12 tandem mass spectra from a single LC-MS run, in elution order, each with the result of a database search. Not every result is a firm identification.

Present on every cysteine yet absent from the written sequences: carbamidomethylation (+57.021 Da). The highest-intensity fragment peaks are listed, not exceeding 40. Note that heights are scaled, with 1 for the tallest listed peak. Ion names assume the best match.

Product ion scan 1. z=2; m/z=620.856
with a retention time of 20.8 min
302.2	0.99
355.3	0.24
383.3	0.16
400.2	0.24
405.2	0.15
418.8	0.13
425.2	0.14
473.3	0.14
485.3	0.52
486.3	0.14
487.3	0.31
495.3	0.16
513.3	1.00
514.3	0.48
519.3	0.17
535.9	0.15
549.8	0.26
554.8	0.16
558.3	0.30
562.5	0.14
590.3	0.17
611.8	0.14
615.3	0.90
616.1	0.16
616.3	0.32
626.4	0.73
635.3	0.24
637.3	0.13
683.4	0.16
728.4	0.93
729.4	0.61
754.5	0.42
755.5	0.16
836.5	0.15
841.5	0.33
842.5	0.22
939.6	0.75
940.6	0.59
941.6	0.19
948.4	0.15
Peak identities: 302.2 is y2 | 487.3 is y4 | 558.3 is y5 | 615.3 is y6 | 728.4 is y7 | 841.5 is y8 | 549.8 is y10^2+ | 400.2 is b4 | 513.3 is b5 | 626.4 is b6 | 683.4 is b7 | 754.5 is b8 | 939.6 is b10 | 383.3 is b4-17 | 495.3 is b5-18 | 485.3 is y9^2+ or a5 | 611.8 is p-18^2+ | 755.5 is b8 iso1 | 842.5 is y8 iso1
Best match: AAEKIIGAGKPW (prob. 0.99)
Calculated monoisotopic mass: 1239.6976 Da
Protein's organism: Homo sapiens

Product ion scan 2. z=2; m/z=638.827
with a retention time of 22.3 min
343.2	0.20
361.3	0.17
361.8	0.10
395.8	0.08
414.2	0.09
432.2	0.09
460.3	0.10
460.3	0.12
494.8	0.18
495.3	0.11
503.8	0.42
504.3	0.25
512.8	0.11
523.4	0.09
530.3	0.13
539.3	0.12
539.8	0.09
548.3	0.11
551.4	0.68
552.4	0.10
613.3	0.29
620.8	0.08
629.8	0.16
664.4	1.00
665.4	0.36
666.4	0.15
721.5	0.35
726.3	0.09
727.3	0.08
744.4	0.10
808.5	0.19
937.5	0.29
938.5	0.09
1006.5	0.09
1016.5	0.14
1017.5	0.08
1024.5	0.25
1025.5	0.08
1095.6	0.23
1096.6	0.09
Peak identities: 613.3 is y6 | 726.3 is y7 | 551.4 is b5 | 664.4 is b6 | 721.5 is b7 | 361.3 is b7^2+ | 808.5 is b8 | 937.5 is b9 | 1024.5 is b10 | 512.8 is b10^2+ | 1095.6 is b11 | 548.3 is b11^2+ | 1006.5 is b10-18 | 503.8 is b10-18^2+ | 523.4 is a5 | 629.8 is p-18^2+ | 552.4 is b5 iso1 | 665.4 is b6 iso1 | 938.5 is b9 iso1 | 1025.5 is b10 iso1 | 1096.6 is b11 iso1
Best match: RSPPLIGSESAY (prob. 0.99)
Calculated monoisotopic mass: 1275.6459 Da
Protein's organism: Homo sapiens

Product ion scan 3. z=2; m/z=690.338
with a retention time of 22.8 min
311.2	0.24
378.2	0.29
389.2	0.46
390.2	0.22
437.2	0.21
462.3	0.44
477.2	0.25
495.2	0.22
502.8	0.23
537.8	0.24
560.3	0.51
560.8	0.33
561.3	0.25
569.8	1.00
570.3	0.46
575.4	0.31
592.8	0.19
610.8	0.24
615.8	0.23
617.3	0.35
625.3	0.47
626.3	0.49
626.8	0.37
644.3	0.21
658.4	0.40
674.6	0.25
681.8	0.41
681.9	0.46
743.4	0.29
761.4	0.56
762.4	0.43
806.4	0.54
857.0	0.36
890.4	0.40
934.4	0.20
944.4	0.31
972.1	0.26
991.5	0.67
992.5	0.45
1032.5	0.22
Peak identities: 575.4 is y5 | 761.4 is y7 | 890.4 is y8 | 991.5 is y9 | 569.8 is y10^2+ | 626.3 is y11^2+ | 389.2 is b4 | 1032.5 is b10 | 560.3 is b11^2+ | 743.4 is y7-18 | 462.3 is a5 | 992.5 is y9 iso1
Best match: GAIM(ox)TEADKVSEL (prob. 0.99)
Calculated monoisotopic mass: 1378.6650 Da
Protein's organism: Homo sapiens

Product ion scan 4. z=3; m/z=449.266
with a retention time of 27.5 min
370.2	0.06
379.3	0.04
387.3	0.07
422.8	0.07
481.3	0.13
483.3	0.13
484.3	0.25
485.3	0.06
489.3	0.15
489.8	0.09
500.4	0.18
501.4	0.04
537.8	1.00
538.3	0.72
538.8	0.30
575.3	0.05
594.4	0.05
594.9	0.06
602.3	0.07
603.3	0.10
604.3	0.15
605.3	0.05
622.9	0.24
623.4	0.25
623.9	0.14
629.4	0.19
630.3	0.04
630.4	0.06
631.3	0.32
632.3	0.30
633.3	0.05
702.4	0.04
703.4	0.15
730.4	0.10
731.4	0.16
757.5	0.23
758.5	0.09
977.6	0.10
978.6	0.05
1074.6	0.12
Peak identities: 387.3 is y3 | 500.4 is y4 | 629.4 is y5 | 757.5 is y6 | 379.3 is y6^2+ | 977.6 is y8 | 489.3 is y8^2+ | 1074.6 is y9 | 537.8 is y9^2+ | 594.4 is y10^2+ | 622.9 is y11^2+ | 483.3 is y4-17 | 501.4 is y4 iso1 | 630.3 is y5 iso1 | 758.5 is y6 iso1 | 978.6 is y8 iso1
Best match: TGLPGYKEIRVL (prob. 0.99)
Calculated monoisotopic mass: 1344.7765 Da
Protein's organism: Homo sapiens

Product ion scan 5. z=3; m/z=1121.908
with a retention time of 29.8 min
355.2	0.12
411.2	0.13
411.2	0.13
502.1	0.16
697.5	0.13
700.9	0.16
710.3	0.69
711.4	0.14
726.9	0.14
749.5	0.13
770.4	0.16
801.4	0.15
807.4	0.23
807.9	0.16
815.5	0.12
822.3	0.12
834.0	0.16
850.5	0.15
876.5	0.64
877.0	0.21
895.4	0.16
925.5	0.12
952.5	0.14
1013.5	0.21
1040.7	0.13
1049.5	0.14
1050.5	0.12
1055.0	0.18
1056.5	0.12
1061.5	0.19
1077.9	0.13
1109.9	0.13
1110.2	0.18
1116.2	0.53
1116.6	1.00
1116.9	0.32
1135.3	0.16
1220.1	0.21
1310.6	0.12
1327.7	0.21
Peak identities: 411.2 is y3 | 710.3 is y6 | 1220.1 is y22^2+ | 726.9 is b14^2+ | 876.5 is b17^2+ | 925.5 is b18^2+ | 1327.7 is b25^2+ | 1116.2 is p-18^3+ | 711.4 is y6 iso1
Best match: QSQKGVQGIIVVNTEGIPIKSTM(ox)DNPTTTQY (prob. 0.60)

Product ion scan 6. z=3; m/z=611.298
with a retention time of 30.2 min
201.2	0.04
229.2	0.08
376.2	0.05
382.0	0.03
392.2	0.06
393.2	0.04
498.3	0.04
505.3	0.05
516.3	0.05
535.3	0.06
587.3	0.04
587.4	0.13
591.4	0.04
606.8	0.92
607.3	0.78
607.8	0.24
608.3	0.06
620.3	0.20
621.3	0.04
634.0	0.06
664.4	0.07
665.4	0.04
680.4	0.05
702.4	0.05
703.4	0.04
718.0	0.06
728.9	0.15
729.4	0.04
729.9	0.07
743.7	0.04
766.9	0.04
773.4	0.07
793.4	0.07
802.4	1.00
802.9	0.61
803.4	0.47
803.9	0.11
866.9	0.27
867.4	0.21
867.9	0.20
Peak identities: 516.3 is y4 | 587.4 is y5 | 702.4 is y6 | 773.4 is y7 | 606.8 is y11^2+ | 664.4 is y12^2+ | 728.9 is y13^2+ | 802.4 is y14^2+ | 866.9 is y15^2+ | 229.2 is b2 | 376.2 is b3 | 505.3 is b4 | 620.3 is b5 | 498.3 is y4-18 | 201.2 is a2 | 621.3 is b5 iso1
Best match: VEFEDPRDAADAVREL (prob. 0.99)
Calculated monoisotopic mass: 1830.8748 Da
Protein's organism: Homo sapiens

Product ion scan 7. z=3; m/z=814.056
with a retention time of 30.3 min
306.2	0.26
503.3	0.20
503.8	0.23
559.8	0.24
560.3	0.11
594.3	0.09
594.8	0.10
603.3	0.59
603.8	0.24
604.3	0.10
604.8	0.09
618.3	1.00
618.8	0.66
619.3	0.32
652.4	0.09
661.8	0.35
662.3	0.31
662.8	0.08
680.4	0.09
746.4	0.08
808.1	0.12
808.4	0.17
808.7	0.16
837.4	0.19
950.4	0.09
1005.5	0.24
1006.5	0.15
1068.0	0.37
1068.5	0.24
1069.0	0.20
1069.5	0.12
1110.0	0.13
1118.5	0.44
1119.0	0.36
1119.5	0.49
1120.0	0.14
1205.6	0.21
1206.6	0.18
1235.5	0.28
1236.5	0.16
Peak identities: 306.2 is y2 | 837.4 is y7 | 950.4 is y8 | 1235.5 is y11 | 618.3 is y11^2+ | 661.8 is y12^2+ | 1005.5 is b10 | 503.3 is b10^2+ | 559.8 is b11^2+ | 1205.6 is b12 | 603.3 is b12^2+ | 680.4 is b14^2+ | 1068.0 is b21^2+ | 1119.0 is b22^2+ | 594.3 is y5 or b12-18^2+ | 746.4 is b15^2+ or b22^3+ | 1110.0 is b22-17^2+ or b22-18^2+ | 808.4 is p-18^3+ | 1006.5 is b10 iso1 | 1206.6 is b12 iso1 | 1236.5 is y11 iso1
Best match: KVTNGAFTGEISPGMIKDCGATW (prob. 0.90)
Calculated monoisotopic mass: 2439.1563 Da
Protein's organism: Homo sapiens

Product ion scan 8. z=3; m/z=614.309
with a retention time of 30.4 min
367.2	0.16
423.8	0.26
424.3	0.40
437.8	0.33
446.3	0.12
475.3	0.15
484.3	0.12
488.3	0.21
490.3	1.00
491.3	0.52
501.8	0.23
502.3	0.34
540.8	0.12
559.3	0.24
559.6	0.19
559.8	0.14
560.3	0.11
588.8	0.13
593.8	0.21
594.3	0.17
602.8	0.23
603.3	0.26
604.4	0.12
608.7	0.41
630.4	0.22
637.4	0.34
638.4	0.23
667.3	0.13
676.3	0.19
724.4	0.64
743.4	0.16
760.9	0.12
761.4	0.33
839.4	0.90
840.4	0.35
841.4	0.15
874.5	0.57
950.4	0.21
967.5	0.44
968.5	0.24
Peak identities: 490.3 is y4 | 637.4 is y5 | 724.4 is y6 | 839.4 is y7 | 967.5 is y8 | 484.3 is y8^2+ | 540.8 is y9^2+ | 630.4 is b5 | 761.4 is b6 | 874.5 is b7 | 437.8 is b7^2+ | 501.8 is b8^2+ | 602.8 is b10^2+ | 676.3 is b11^2+ | 950.4 is y8-17 | 475.3 is y8-18^2+ | 743.4 is b6-18 | 593.8 is b10-18^2+ | 667.3 is b11-18^2+ | 559.3 is b9^2+ or b14^3+ | 608.7 is p-18^3+ | 840.4 is y7 iso1 | 968.5 is y8 iso1
Best match: RKMVDMLQDSFPARF (prob. 0.99)
Calculated monoisotopic mass: 1839.9124 Da
Protein's organism: Homo sapiens

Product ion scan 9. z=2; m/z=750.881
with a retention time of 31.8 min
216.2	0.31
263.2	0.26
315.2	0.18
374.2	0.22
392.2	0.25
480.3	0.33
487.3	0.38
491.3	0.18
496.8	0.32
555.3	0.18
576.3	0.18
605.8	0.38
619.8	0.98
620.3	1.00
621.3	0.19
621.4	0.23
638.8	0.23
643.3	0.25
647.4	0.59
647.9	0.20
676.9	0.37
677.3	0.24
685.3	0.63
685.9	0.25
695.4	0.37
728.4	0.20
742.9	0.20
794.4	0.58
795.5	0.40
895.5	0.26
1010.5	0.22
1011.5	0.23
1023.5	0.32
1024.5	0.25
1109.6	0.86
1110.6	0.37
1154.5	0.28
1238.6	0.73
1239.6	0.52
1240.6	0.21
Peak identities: 263.2 is y2 | 491.3 is y4 | 620.3 is y5 | 216.2 is b2 | 695.4 is b7 | 794.4 is b8 | 1010.5 is b10 | 1109.6 is b11 | 555.3 is b11^2+ | 1238.6 is b12 | 619.8 is b12^2+ | 685.3 is b13^2+ | 374.2 is y3-18 | 677.3 is b7-18 | 392.2 is y3 or b4-18 | 621.3 is y5 iso1 | 1110.6 is b11 iso1 | 1239.6 is b12 iso1
Best match: SKPPEGVVSEVEML (prob. 0.99)
Calculated monoisotopic mass: 1499.7541 Da
Protein's organism: Homo sapiens

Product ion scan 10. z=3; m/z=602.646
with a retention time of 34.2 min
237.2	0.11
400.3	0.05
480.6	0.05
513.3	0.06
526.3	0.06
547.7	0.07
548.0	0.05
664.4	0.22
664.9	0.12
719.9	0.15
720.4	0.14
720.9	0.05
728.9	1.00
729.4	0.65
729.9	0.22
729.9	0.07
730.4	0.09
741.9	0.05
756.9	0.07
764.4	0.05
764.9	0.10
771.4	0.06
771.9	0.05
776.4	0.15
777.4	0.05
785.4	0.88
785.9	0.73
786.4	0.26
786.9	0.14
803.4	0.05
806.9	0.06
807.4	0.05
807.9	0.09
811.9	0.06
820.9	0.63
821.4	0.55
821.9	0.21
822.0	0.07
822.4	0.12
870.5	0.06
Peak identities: 237.2 is y2 | 870.5 is b7 | 664.4 is b11^2+ | 728.9 is b12^2+ | 785.4 is b13^2+ | 820.9 is b14^2+ | 719.9 is b12-18^2+ | 776.4 is b13-18^2+ | 811.9 is b14-18^2+
Best match: DLERKVESLQEEIAF (prob. 0.90)
Calculated monoisotopic mass: 1804.9207 Da
Protein's organism: Homo sapiens

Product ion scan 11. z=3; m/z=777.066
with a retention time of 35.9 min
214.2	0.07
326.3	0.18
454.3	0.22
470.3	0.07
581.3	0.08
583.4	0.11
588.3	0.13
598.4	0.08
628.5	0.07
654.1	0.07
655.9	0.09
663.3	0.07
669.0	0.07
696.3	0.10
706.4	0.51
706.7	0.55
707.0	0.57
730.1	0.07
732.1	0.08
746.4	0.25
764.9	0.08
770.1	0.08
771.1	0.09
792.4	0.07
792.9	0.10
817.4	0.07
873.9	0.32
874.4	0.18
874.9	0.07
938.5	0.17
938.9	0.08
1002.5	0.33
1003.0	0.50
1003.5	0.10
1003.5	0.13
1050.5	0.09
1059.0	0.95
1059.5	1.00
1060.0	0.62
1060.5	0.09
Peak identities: 746.4 is y7 | 588.3 is y11^2+ | 817.4 is y15^2+ | 873.9 is y16^2+ | 938.9 is y17^2+ | 1003.0 is y18^2+ | 669.0 is y18^3+ | 1059.5 is y19^2+ | 326.3 is b3 | 454.3 is b4 | 583.4 is b5 | 706.4 is b12^2+ | 696.3 is y13^2+ or b6 | 1050.5 is y19-17^2+ or y19-18^2+ | 771.1 is p-18^3+
Best match: LVLQEILESEEKGDPNKPSGF (prob. 0.90)
Calculated monoisotopic mass: 2328.1849 Da
Protein's organism: Homo sapiens

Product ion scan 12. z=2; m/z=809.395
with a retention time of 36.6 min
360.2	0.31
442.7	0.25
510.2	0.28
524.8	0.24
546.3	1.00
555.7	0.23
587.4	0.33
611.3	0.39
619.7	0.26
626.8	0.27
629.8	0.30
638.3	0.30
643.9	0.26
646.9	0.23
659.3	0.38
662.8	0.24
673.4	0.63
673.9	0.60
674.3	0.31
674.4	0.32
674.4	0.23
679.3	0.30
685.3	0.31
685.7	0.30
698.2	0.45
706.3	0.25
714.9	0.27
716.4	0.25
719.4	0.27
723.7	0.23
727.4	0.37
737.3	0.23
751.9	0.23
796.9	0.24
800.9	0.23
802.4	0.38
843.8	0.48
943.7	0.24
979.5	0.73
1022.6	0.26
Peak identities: 360.2 is y3 | 587.4 is y5 | 716.4 is y6 | 546.3 is b5
Best match: TSEEVGADLEQVEVL (prob. 0.90)
Calculated monoisotopic mass: 1616.7781 Da
Protein's organism: Homo sapiens

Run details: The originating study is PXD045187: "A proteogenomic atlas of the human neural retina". The sample material stems from Homo sapiens. Proteogenomic atlas of the healthy human neural retina, combining long-read RNA sequencing, whole-genome sequencing and shotgun proteomics to find novel transcript and protein isoforms. Neural retina from three donors without visual impairment was digested with several proteases to maximise coverage and searched against a custom database of predicted novel open reading frames. Experimental condition: material: neural retina; clinical group: healthy (no visual impairment). The protein sample was treated with chymotrypsin for digestion. The spectra were recorded on timsTOF Pro 2. MS2 resolution: low (0.5 m/z tolerance).